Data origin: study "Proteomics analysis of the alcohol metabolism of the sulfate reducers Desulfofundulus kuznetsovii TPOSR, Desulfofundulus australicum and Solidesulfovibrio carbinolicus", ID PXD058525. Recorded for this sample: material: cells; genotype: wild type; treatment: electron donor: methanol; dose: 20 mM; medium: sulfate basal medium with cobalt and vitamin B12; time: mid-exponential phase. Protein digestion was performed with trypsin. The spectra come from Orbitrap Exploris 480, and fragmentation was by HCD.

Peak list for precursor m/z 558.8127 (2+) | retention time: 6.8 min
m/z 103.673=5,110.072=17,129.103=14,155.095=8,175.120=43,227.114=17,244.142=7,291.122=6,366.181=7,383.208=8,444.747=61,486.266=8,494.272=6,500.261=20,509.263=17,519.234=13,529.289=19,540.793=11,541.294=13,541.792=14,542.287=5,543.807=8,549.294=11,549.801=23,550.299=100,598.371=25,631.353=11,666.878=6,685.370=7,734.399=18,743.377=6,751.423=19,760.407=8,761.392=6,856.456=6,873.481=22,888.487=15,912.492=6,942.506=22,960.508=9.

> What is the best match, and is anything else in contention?
SRLEAQKER (prob. 99%)

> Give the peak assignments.
y1 at 175.120 | y5 at 631.353 | y6 at 760.407 | y7 at 873.481 | b2 at 244.142 | b4 at 486.266 | b6 at 685.370 | b8 at 942.506 | y6-NH3 at 743.377 | y7-NH3 at 856.456 | b2-NH3 at 227.114 | prec-H2O++ at 549.801 | prec-NH3++ at 550.299

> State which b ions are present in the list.
b2, b4, b6 and b8.

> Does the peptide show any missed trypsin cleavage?
Missed sites: 2, after R2 and K7.

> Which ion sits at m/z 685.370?
You are looking at b6 at m/z 685.370, which corresponds to the first 6 residues (SRLEAQ), charge 1+.

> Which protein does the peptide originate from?
Phosphatase (C3Y92_15255, A0A4P6HMS8, Solidesulfovibrio carbinolicus), residues 433 to 441.